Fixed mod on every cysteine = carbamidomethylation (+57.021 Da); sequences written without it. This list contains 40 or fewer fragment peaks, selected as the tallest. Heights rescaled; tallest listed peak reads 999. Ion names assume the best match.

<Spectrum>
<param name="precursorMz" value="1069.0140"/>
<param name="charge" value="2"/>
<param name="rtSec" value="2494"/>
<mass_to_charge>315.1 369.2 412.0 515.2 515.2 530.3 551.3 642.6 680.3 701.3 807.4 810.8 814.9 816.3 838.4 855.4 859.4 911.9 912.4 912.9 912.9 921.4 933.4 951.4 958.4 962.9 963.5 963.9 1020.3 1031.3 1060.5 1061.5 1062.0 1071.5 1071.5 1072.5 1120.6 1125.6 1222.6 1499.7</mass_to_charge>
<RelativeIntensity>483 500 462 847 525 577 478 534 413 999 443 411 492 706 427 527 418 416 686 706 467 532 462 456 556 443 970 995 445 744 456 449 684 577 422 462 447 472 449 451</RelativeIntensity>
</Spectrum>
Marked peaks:
y17^2: 911.9
b3: 315.1
b4: 412.0
b8-NH3 or y8-NH3: 838.4
y8 or b8: 855.4
Possible peptides:
* NVTPEVSQADLQGLCSSFGK [60%]
Observed mass: 2136.013 Da

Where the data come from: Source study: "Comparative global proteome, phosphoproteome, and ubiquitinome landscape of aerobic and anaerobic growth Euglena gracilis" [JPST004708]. Organism of origin: Euglena gracilis. The sample: strain: NIES-48; material: cells; treatment: anaerobic (sealed, dark, no shaking, 2 days); medium: nitrogen-free modified Cramer-Myers medium pH 3.5; extract: K-epsilon-GG ubiquitin remnant peptide enrichment; method: timsTOF HT, 60 min gradient, DDA. Cleaved with trypsin. Expect fragment mass errors of up to 0.5 m/z.